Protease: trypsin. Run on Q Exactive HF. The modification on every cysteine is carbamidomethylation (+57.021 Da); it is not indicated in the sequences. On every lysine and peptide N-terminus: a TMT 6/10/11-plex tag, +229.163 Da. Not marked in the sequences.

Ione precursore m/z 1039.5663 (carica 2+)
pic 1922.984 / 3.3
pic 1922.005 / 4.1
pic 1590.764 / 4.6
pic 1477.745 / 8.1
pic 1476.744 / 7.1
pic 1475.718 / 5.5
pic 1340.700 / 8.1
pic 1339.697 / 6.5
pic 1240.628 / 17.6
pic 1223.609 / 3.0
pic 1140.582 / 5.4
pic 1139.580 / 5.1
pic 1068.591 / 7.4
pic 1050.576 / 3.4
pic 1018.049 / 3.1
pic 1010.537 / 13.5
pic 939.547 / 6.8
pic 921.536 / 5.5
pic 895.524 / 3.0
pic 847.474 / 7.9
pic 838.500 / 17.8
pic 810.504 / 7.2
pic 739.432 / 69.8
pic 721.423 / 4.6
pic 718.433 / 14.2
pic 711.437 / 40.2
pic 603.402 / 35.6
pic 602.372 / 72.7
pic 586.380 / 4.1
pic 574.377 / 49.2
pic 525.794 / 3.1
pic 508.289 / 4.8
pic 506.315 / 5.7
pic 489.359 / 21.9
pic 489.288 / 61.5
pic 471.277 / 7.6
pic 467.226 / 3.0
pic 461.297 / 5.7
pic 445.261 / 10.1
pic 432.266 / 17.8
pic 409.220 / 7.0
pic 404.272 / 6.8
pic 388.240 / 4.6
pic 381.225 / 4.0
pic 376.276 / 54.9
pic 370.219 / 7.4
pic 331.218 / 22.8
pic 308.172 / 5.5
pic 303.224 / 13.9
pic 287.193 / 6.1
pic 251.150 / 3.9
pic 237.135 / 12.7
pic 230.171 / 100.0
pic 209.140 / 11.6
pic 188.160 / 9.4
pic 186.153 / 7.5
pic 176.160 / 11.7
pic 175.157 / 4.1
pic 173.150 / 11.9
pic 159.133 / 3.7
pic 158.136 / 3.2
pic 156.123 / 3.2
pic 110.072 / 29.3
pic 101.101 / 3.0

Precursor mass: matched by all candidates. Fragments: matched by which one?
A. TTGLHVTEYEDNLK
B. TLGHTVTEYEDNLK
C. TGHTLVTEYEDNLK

A fits best. The b and y ions that match come to 19 for A, 15 for B and 16 for C.

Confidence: confident, 99%
What each peak is: y1 = 376.276, y2 = 489.359, y3 = 603.402, y4 = 718.433, y5 = 847.474, y6 = 1010.537, y7 = 1139.580, y8 = 1240.628, y9 = 1339.697, y10 = 1476.744, b1 = 331.218, b2 = 432.266, b3 = 489.288, b4 = 602.372, b5 = 739.432, b6 = 838.500, b7 = 939.547, b8 = 1068.591, b11 = 1475.718, y3-NH3 = 586.380, y8-NH3 = 1223.609, b3-H2O = 471.277, b5-H2O = 721.423, b7-H2O = 921.536, b8-H2O = 1050.576, b8-H2O^2+ = 525.794, a1 = 303.224, a2 = 404.272, a3 = 461.297, a4 = 574.377, a5 = 711.437, a6 = 810.504, internal HV-CO = 209.140, internal HV = 237.135, internal LH = 251.150, internal GLH = 308.172, internal TGLH = 409.220, internal HVTE = 467.226, H immonium = 110.072, whole tag = 230.171, y7 iso1 = 1140.582, y9 iso1 = 1340.700, y10 iso1 = 1477.745